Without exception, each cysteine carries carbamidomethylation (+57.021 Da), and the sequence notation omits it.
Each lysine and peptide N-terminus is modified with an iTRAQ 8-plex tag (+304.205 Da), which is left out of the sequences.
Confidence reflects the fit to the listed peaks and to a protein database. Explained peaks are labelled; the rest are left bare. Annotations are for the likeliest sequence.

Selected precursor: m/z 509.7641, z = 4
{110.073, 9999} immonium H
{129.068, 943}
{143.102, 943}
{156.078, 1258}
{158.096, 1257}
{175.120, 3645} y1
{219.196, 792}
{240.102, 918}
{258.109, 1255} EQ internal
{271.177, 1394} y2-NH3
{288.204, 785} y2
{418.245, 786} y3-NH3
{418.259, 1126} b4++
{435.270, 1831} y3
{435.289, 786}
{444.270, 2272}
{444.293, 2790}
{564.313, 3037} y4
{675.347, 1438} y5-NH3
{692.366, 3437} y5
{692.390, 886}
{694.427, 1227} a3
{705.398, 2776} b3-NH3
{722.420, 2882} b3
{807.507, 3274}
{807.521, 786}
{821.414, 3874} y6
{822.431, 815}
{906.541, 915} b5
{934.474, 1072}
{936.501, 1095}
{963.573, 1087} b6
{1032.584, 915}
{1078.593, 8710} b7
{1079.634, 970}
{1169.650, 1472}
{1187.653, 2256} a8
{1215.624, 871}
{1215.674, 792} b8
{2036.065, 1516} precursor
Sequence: RFNLAGN(deam)HEQEFLR
Conf.: high, 90%
Chemical formula: C83[13C]7H138N27[15N]O26 | Theoretical neutral mass: 2035.0542 Da | Precursor mass error: -13.2 ppm | Intensity explained: 69% | Bonds covered: 11 of 13 | Neutral mass: 2035.027 Da

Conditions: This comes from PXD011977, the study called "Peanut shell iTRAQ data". The sample material stems from Arachis hypogaea. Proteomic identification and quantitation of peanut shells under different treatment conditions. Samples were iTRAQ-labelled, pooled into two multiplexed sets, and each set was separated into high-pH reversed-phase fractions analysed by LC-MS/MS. Recorded for this sample: run type: fraction series; material: shell; extract: high-pH reversed-phase peptide fraction; itraq channels: mixed treatment conditions. The sample was digested using trypsin. Which instrument? TripleTOF 5600.